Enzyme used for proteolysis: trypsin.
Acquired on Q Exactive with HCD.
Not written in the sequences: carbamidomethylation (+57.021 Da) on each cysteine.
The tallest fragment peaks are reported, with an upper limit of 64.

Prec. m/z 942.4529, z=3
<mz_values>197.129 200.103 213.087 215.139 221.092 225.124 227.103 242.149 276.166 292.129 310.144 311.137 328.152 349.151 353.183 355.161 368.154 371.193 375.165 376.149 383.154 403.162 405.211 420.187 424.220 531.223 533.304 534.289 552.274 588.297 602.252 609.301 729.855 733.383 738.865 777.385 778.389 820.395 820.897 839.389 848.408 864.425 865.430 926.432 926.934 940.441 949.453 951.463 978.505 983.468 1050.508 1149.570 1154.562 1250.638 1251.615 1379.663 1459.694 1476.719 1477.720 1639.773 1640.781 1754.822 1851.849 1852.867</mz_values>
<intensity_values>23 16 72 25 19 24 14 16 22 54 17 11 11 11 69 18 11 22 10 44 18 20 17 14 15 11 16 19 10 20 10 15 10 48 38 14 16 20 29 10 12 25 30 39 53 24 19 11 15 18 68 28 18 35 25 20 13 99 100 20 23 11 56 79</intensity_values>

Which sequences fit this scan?
ELQAQGYALPDYPETVTTDAEKETR (99%)

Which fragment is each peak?
internal QA: 200.10
internal PD: 213.09
a2: 215.14
internal GY: 221.09
b2-H2O: 225.12
internal PE: 227.10
internal LQ: 242.15
y2: 276.17
internal GYA: 292.13
internal PET: 328.15
internal QGY: 349.15
b3-H2O: 353.18
b3: 371.19
internal PDY: 376.15
y3: 405.21
internal AQGY: 420.19
b4-H2O: 424.22
y4: 533.30
b5-H2O: 552.27
b6-H2O: 609.30
y13-H2O++: 729.86
y6: 733.38
y13++: 738.87
y14++: 820.40
y14++ 13C: 820.90
y7: 848.41
y16++: 926.43
y16++ 13C: 926.93
y8: 949.45
y9: 1050.51
y10: 1149.57
y11: 1250.64
y12: 1379.66
y13-NH3: 1459.69
y13: 1476.72
y13 13C: 1477.72
y14: 1639.77
y14 13C: 1640.78
y15: 1754.82
y16: 1851.85
y16 13C: 1852.87

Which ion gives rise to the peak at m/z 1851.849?
The m/z 1851.849 peak is y16, meaning the last 16 residues (PDYPETVTTDAEKETR), charge 1+.

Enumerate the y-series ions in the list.
y2, y3, y4, y6, y7, y8, y9, y10, y11, y12, y13, y14, y15 and y16.